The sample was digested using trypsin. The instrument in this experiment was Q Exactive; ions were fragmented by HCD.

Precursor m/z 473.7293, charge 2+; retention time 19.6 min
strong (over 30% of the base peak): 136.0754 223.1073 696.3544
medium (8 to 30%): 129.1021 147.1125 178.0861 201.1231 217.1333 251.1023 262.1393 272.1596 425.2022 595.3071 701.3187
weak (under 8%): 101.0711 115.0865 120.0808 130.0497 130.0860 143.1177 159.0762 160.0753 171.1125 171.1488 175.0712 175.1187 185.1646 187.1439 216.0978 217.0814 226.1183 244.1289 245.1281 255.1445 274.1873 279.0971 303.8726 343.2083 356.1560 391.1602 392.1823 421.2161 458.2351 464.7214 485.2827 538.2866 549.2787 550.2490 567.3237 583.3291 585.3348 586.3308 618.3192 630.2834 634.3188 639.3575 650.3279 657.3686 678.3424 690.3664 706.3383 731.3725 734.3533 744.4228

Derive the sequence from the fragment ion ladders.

Taking the precursor at m/z 473.7293 with its charge of 2+, we get a neutral mass of 945.444 Da.

Series: y; read from: C-terminus; start: water plus a proton (19.018):
y1 147.1125: +128.0947 = K
y2 262.1393: +115.0268 = D
y3 425.2022: +163.0629 = Y
y4 538.2866: +113.0844 = L/I
y5 595.3071: +57.0205 = G
y6 696.3544: +101.0473 = T
Between the last y ion and the whole peptide (MH+): 250.10 = possibly S + Y

What the steps support is <250.10>TGLYDK; they leave the rest open. Any L could be I.

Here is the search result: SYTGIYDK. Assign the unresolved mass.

Gap 250.10 -> SY (250.095)
Whole peptide: calculated 945.444 Da, measured 945.444.

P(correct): 99%
Explained peaks: 147.1125 y1 +K, 262.1393 y2 +D, 425.2022 y3 +Y, 538.2866 y4 +I, 595.3071 y5 +G, 696.3544 y6 +T, 251.1023 b2 +SY, 129.1021 y1-H2O, 130.0860 y1-NH3, 244.1289 y2-H2O, 678.3424 y6-H2O, 391.1602 b4-H2O, 223.1073 a2, 464.7214 prec-H2O++, 143.1177 internal GI-CO, 159.0762 internal TG, 171.1125 internal GI, 272.1596 internal TGI, 279.0971 internal YD, 392.1823 internal IYD, 136.0754 imm. Y